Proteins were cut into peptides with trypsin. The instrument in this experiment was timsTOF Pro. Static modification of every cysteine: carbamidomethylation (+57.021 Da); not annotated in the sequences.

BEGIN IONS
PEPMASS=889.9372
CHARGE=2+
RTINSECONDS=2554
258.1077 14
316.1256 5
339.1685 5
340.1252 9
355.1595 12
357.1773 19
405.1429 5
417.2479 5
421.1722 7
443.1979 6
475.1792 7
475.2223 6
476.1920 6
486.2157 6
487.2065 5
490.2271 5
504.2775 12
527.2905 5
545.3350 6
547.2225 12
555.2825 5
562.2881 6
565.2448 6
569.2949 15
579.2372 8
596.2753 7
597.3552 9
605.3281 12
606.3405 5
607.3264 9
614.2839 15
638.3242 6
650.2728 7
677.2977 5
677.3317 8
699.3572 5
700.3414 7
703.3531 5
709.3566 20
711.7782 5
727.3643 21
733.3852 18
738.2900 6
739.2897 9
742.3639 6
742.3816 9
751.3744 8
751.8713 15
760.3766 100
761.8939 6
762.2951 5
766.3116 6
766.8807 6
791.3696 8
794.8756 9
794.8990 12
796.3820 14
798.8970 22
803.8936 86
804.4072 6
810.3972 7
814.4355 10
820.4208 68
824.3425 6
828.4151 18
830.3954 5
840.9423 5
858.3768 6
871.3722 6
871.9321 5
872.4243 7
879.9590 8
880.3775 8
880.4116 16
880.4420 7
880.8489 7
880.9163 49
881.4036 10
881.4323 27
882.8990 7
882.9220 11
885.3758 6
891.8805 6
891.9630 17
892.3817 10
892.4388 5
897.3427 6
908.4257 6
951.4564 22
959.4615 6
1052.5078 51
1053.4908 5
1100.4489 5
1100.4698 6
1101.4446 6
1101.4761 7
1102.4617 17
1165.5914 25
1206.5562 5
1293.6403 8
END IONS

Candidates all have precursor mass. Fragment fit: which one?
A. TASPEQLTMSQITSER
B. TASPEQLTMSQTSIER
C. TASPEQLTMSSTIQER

Best fit: B
Totals of matched b and y ions: 15 for A, 17 for B and 14 for C.

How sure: very strong, 99%
Peak assignments: 258.1077 -> int(EQ), 339.1685 -> b(4)-H2O, 355.1595 -> int(PEQ), 357.1773 -> b(4), 417.2479 -> y(3), 486.2157 -> b(5), 504.2775 -> y(4), 569.2949 -> int(PEQLT), 596.2753 -> b(6)-H2O, 605.3281 -> y(5), 614.2839 -> b(6), 638.3242 -> y(11)-H2O 2+, 709.3566 -> b(7)-H2O, 727.3643 -> b(7), 733.3852 -> y(6), 751.3744 -> y(13)-H2O 2+, 751.8713 -> y(13)-NH3 2+, 760.3766 -> y(13) 2+, 794.8756 -> y(14)-H2O 2+, 803.8936 -> y(14) 2+, 810.3972 -> b(8)-H2O, 820.4208 -> y(7), 828.4151 -> b(8), 830.3954 -> y(15)-H2O 2+, 880.9163 -> prec-H2O 2+, 881.4323 -> prec-NH3 2+, 951.4564 -> y(8), 959.4615 -> b(9), 1052.5078 -> y(9), 1165.5914 -> y(10), 1293.6403 -> y(11)